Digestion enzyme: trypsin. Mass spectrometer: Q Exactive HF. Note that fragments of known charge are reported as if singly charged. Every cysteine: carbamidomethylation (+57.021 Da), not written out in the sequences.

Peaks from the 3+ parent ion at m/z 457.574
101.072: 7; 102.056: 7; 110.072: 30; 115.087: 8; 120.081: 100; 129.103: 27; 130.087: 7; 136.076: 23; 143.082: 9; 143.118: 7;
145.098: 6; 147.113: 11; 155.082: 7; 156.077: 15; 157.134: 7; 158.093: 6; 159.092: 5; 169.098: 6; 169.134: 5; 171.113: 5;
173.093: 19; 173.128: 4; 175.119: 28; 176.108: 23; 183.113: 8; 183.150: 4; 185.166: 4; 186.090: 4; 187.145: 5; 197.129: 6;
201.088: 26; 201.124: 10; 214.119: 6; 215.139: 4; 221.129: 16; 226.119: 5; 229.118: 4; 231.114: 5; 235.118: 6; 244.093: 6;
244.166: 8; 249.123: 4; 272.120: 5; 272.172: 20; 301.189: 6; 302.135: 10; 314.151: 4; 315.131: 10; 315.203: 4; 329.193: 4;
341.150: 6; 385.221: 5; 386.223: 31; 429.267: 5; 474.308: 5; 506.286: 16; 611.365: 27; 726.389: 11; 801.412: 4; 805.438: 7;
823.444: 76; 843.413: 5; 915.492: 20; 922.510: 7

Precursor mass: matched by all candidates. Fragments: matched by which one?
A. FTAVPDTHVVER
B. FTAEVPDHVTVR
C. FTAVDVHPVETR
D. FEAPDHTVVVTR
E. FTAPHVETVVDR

Selected: B, FTAEVPDHVTVR.

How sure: near certain, 99%
Annotation: {"E immonium": 102.056, "H immonium": 110.072, "F immonium": 120.081, "internal-TA-CO": 145.098, "internal-TA-H2O": 155.082, "y1-NH3": 158.093, "internal-VP-CO": 169.134, "internal-TA": 173.093, "internal-VT-CO": 173.128, "y1": 175.119, "internal-VT-H2O": 183.113, "internal-VP": 197.129, "internal-AE": 201.088, "internal-VT": 201.124, "a2": 221.129, "internal-EV": 229.118, "b2-H2O": 231.114, "b2": 249.123, "internal-TAE": 302.135, "y4": 474.308, "y5": 611.365, "y6": 726.389, "y7-H2O": 805.438, "y7": 823.444, "y8": 922.510}